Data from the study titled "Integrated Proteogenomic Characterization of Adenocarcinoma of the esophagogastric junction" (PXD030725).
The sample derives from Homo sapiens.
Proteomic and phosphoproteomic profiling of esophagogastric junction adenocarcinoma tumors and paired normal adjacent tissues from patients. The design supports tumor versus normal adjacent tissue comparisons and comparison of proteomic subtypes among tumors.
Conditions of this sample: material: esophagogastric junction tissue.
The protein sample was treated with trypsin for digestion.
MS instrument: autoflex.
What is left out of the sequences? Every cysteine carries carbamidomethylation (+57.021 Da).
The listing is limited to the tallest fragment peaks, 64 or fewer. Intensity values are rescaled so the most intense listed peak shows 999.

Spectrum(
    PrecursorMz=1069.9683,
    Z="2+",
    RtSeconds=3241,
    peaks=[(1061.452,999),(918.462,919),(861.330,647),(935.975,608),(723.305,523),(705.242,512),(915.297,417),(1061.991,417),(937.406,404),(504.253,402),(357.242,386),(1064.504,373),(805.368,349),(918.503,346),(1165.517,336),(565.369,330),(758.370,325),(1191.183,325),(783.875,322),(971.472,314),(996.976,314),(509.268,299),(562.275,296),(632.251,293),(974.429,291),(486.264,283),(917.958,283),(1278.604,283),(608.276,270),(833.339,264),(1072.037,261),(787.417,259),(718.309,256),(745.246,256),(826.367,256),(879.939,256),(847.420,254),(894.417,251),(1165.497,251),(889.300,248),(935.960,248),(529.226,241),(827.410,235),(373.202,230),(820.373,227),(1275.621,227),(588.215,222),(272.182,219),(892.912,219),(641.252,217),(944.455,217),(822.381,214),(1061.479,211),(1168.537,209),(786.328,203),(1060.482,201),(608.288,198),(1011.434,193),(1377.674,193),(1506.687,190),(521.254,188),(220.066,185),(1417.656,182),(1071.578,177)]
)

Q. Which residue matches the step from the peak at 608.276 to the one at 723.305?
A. gap=115.029; residue=aspartate (D); residue mass=115.027

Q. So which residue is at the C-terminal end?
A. Arginine, symbol R.

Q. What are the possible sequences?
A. DNM(ox)AQEGVILDDVDSSVCR - 99%

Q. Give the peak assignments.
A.
mz,ion
1061.452,prec-17(2+)
861.330,b8
723.305,y6
705.242,b6
937.406,y8
1165.517,y10
974.429,b9
1278.604,y11
608.276,y5
745.246,b7-17
641.252,b6-64
822.381,y7
1377.674,y12
521.254,y4
1417.656,y13-17

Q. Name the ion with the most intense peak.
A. It is prec-17(2+) at m/z 1061.452: the whole peptide after loss of ammonia.

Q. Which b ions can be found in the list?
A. b6, b8 and b9.

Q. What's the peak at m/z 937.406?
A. The identity of the m/z 937.406 peak is y8: the last 8 residues (DVDSSVCR), charge 1+.

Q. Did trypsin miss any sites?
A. There are none.